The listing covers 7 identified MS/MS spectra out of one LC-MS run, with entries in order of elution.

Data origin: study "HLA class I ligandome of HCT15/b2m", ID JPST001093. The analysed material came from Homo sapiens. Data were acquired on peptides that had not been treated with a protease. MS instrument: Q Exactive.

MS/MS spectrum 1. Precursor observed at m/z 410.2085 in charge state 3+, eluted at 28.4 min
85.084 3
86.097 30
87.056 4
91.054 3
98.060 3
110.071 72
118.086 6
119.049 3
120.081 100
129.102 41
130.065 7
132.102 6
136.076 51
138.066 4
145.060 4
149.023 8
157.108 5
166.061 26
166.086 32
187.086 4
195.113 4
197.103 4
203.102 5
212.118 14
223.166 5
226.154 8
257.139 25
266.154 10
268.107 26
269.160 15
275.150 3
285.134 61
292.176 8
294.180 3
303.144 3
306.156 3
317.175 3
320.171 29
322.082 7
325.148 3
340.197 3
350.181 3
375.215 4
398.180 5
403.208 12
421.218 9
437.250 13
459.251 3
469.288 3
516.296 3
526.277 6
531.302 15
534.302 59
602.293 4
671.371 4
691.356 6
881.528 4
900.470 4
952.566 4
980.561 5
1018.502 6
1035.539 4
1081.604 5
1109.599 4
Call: RYPPKSGNYF 90%
Precursor mass error: +0.0 ppm | Share of listed intensity explained: 28% | Species: Homo sapiens
Interpreted peaks:
- immonium F, 120.081
- immonium Y, 136.076
- y1, 166.086
- b2, 320.171
- a2, 292.176
- y7-NH3^2, 398.180
- b8, 900.470
- immonium N, 87.056
- b2-NH3, 303.144

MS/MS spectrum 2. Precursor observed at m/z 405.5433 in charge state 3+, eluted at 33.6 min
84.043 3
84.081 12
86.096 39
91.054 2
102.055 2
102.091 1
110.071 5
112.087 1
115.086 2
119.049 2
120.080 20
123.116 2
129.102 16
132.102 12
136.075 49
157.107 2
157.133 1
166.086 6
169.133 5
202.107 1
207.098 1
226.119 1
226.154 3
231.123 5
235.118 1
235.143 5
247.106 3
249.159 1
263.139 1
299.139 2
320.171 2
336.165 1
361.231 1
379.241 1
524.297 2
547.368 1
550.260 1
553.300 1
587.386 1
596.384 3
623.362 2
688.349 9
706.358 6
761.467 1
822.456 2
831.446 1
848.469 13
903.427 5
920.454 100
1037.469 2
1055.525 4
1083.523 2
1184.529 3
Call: RYTERVDYL 99%
Precursor mass error: -0.9 ppm | Share of listed intensity explained: 64% | Species: Homo sapiens
Interpreted peaks:
- b7, 920.454
- immonium Y, 136.075
- immonium L/I, 86.096
- y1, 132.102
- b5-H2O, 688.349
- b5, 706.358
- b7-NH3, 903.427
- a8, 1055.525
- immonium E-H2O, 84.043
- b8, 1083.523
- immonium E, 102.055
- b2, 320.171
- b4, 550.260
- immonium R-NH3, 112.087
- b3-H2O^2, 202.107

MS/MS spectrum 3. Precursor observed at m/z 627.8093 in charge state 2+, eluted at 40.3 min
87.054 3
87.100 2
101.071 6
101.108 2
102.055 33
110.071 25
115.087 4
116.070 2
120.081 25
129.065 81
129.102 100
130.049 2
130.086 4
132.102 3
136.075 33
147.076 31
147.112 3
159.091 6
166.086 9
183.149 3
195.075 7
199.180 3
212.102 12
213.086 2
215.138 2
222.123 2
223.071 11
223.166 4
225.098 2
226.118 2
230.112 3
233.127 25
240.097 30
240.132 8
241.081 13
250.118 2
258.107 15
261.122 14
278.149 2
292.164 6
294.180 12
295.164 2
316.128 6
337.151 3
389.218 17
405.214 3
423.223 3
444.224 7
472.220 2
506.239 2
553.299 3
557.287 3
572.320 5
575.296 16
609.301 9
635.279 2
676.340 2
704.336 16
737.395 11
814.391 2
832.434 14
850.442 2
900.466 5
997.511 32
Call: EQPYKWEKF 99%
Precursor mass error: -3.2 ppm | Share of listed intensity explained: 46% | Species: Homo sapiens
Interpreted peaks:
- immonium Y, 136.075
- a1, 102.055
- y7, 997.511
- b2-H2O, 240.097
- immonium F, 120.081
- internal-PYK, 389.218
- internal-PYKWE, 704.336
- internal-PYKW, 575.296
- b2, 258.107
- internal-PYKWEK, 832.434
- b2-NH3, 241.081
- y2, 294.180
- y5, 737.395
- y1, 166.086
- y4, 609.301
- internal-KWE, 444.224
- immonium Q, 101.071
- immonium W, 159.091
- y6, 900.466
- internal-KWEK, 572.320
- y3-H2O, 405.214
- y3, 423.223
- a2, 230.112
- b3-H2O, 337.151
- immonium K, 101.108
- b6-H2O, 814.391
- b7-H2O^2, 472.220

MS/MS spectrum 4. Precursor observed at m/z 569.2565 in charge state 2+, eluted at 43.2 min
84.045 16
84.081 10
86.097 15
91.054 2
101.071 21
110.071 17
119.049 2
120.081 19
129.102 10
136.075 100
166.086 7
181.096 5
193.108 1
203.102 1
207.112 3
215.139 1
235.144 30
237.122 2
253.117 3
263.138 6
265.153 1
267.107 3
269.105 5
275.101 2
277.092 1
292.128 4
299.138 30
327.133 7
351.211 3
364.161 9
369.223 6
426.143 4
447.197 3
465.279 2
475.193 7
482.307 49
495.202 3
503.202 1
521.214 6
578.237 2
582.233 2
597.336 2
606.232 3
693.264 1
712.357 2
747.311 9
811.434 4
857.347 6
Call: VYQPEHMSF 99%
Precursor mass error: +2.1 ppm | Share of listed intensity explained: 58% | Species: Homo sapiens
Interpreted peaks:
- immonium Y, 136.075
- a2, 235.144
- immonium Q, 101.071
- immonium F, 120.081
- immonium H, 110.071
- immonium E-H2O, 84.045
- internal-PEH, 364.161
- y6, 747.311
- y1, 166.086
- b2, 263.138
- y4, 521.214
- internal-HM, 269.105
- internal-YQ, 292.128
- internal-EH, 267.107
- internal-PEHM, 495.202
- y2, 253.117
- internal-PEHMS, 582.233
- y4-H2O, 503.202

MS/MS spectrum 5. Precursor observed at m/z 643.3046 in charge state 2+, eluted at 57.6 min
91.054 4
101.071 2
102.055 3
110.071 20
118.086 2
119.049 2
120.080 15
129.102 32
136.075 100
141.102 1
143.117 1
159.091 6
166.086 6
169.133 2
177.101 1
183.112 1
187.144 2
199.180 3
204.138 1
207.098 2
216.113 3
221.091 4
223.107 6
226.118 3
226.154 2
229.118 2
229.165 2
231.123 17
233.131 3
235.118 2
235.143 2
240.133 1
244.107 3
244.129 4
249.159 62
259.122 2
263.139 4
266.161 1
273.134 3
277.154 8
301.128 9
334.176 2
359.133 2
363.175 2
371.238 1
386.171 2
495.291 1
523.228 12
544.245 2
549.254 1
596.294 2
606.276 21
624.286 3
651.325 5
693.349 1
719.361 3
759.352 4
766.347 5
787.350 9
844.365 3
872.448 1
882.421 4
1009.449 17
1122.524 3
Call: YIGWDKHYGF 99%
Precursor mass error: +1.5 ppm | Share of listed intensity explained: 66% | Species: Homo sapiens
Interpreted peaks:
- immonium Y, 136.075
- a2, 249.159
- immonium H, 110.071
- y8, 1009.449
- immonium F, 120.080
- y4, 523.228
- internal-HY, 301.128
- b2, 277.154
- immonium W, 159.091
- y1, 166.086
- y2, 223.107
- y5, 651.325
- y6, 766.347
- b7-H2O, 882.421
- internal-DK, 244.129
- internal-YG, 221.091
- internal-GW-CO, 216.113
- internal-HY-CO, 273.134
- internal-GW, 244.107
- y9, 1122.524
- b3, 334.176
- internal-GWD, 359.133
- y3, 386.171
- internal-KH, 266.161

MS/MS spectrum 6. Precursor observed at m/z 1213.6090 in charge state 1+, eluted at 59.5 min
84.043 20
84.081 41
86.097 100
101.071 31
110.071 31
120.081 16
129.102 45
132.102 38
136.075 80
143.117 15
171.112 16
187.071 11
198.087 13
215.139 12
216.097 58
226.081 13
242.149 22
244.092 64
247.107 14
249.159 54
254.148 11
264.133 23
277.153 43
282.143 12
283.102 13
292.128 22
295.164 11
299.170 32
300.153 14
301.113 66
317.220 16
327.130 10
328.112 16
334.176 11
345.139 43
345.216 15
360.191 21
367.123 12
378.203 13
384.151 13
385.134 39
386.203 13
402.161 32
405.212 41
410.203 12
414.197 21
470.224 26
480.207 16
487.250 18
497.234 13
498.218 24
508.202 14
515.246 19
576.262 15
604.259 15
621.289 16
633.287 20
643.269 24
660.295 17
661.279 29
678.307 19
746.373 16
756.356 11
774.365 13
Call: YLTNEGIQYL 99%
Precursor mass error: -0.8 ppm | Share of listed intensity explained: 49% | Species: Homo sapiens
Interpreted peaks:
- immonium L/I, 86.097
- immonium Y, 136.075
- internal-NEG, 301.113
- a2, 249.159
- b2, 277.153
- internal-TNE, 345.139
- y3-H2O, 405.212
- y1, 132.102
- internal-TNEG, 402.161
- internal-GIQ, 299.170
- immonium Q, 101.071
- b6-NH3, 661.279
- internal-NEGI, 414.197
- immonium E-H2O, 84.043
- b6, 678.307
- b6-H2O, 660.295
- b5, 621.289
- b5-NH3, 604.259
- internal-EGI, 300.153
- b7-NH3, 774.365
- b3, 378.203
- internal-NEG-H2O, 283.102
- internal-EGI-H2O, 282.143
- y2, 295.164
- internal-TNE-H2O, 327.130

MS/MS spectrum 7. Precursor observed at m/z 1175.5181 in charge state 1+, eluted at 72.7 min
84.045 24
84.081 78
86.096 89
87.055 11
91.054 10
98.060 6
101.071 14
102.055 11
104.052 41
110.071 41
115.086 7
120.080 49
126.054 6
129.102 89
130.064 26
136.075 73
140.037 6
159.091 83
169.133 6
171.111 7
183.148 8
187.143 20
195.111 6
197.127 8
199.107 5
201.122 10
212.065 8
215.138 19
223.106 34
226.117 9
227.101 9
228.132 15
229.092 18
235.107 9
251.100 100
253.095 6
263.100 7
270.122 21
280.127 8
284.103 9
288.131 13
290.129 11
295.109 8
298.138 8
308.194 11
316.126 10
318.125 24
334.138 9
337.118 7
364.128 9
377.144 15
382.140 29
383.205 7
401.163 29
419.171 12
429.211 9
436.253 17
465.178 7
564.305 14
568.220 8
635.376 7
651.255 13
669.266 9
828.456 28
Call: SYMWTINNF 99%
Precursor mass error: -0.8 ppm | Share of listed intensity explained: 56%
Interpreted peaks:
- b2, 251.100
- immonium L/I, 86.096
- immonium W, 159.091
- immonium Y, 136.075
- immonium F, 120.080
- immonium M, 104.052
- a2, 223.106
- b3, 382.140
- internal-MWT-H2O, 401.163
- internal-MW, 318.125
- internal-WT-H2O, 270.122
- internal-TI-CO, 187.143
- internal-TI, 215.138
- internal-NN, 229.092
- internal-IN, 228.132
- internal-WT, 288.131
- b5-H2O, 651.255
- internal-MWT, 419.171
- immonium N, 87.055
- internal-MW-CO, 290.129
- b5, 669.266
- internal-TI-H2O, 197.127
- y2, 280.127
- internal-YM, 295.109
- b4, 568.220